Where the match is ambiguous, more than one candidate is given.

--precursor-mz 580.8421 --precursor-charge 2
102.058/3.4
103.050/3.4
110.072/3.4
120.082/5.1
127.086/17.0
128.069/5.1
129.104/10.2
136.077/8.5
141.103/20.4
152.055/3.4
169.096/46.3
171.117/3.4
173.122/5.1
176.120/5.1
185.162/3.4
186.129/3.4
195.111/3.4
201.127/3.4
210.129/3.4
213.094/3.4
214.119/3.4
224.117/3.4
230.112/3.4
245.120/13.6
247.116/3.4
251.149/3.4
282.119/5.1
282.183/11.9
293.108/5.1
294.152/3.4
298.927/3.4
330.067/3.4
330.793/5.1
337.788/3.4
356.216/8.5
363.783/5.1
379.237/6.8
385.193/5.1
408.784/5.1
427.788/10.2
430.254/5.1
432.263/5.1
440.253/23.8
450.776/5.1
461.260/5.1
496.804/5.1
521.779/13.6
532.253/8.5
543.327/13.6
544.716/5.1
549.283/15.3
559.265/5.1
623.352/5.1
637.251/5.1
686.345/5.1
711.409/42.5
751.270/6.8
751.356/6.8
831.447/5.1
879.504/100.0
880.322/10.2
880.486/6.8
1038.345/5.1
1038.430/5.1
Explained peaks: y5 = 543.327, y7 = 711.409, y7 2+ = 356.216, y9 = 879.504, y9 2+ = 440.253, y10 2+ = 496.804, b2 = 169.096, b3 = 282.183, b4 = 379.237, b5-H2O = 432.263, a2 = 141.103
Match: APIPAPAPATVR
Est. probability: 90%
Modified residues: none; Theoretical neutral mass: 1159.6713 Da; Mass error: -1.5 ppm; Neutral mass: 1159.670 Da

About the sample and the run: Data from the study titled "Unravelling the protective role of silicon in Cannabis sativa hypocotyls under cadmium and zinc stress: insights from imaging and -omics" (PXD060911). Taxonomy: Cannabis sativa. The study asks how cadmium and zinc stress affect bast fibre formation in young hemp hypocotyls, and whether silicon protects against them. Plants were grown as control, silicon alone, cadmium, cadmium plus silicon, zinc, and zinc plus silicon, with 4 biological replicates each. Hypocotyl cell wall proteins were extracted in fractions and analysed by proteomics alongside microscopy. Sample details: material: hypocotyl; treatment: cadmium + silicon. Protein digestion was performed with trypsin. Which instrument and fragmentation? TripleTOF 6600 and CID.